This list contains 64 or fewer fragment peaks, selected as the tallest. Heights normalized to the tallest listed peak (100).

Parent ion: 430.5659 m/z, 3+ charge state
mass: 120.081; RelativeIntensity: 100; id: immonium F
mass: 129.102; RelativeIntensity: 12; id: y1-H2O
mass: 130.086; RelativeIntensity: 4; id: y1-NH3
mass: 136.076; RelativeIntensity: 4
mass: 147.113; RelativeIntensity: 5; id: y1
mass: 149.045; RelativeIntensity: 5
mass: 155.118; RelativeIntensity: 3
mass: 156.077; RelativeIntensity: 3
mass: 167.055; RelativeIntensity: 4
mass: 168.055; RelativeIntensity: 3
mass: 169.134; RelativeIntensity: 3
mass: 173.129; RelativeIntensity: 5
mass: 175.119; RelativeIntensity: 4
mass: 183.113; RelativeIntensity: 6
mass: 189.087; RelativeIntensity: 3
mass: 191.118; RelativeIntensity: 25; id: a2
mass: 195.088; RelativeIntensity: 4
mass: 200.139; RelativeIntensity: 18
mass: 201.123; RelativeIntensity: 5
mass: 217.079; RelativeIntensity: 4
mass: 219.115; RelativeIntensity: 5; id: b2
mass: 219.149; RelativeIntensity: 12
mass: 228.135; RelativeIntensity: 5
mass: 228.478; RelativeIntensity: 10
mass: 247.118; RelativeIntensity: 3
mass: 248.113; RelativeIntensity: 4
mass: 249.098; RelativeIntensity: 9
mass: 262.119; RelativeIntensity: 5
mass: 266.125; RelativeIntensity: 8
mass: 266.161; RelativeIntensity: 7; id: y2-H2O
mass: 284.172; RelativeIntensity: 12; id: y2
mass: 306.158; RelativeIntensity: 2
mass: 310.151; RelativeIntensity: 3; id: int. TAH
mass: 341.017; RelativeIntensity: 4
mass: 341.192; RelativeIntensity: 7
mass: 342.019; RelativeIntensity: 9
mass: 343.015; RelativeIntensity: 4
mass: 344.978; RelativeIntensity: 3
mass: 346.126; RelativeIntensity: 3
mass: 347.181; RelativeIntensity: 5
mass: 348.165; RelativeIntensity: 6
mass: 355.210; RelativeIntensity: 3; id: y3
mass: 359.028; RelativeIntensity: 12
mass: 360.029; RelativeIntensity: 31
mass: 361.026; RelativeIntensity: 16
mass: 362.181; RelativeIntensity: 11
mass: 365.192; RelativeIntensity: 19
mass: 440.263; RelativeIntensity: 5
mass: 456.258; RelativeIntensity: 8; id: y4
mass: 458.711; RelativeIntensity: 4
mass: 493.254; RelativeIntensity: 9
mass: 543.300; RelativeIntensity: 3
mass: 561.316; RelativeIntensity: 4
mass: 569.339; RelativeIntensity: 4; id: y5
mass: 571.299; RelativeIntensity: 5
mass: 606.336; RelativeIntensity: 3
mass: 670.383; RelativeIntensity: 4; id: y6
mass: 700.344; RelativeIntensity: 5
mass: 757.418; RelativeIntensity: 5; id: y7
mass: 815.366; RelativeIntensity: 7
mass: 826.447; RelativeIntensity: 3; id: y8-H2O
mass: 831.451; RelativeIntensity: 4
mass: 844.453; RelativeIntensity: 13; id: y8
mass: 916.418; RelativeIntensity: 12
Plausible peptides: {"AFNLSSTLTAHK": 0.99}
PTMs: none
Calculated mass: 1288.6776 Da
Precursor error: -1.3 ppm
Share of listed intensity explained: 40%
From protein: Zinc finger protein 107 (ZNF107, Q9UII5)
Protein positions: 672-683
Organism: Homo sapiens
Residues the ladder does not order: A1-F2, N3-L4

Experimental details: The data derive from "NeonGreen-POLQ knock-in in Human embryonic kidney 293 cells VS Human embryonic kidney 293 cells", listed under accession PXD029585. The sample was obtained from Homo sapiens. The sample was digested using trypsin. For these measurements the instrument was Orbitrap Exploris 480 and fragmentation was done by HCD.